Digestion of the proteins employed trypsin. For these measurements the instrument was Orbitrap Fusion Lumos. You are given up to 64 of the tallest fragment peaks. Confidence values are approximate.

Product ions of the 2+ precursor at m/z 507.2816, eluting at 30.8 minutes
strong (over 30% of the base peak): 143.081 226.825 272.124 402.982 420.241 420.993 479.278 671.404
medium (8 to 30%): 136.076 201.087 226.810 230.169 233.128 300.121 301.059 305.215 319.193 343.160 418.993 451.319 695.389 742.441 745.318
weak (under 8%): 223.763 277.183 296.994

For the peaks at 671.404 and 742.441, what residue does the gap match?
A difference of 71.037 is observed; it matches alanine (A), residue mass 71.037.

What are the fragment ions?
y_1 +K(tmtpro)	451.319
y_3 +YG	671.404
y_4 +A	742.441
b_2 +AA	143.081
b_3 +E	272.124
b_4 +A	343.160
imm. Y	136.076
intact tag	305.215

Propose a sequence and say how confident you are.
AAEAYGK(tmtpro) (good, 95%)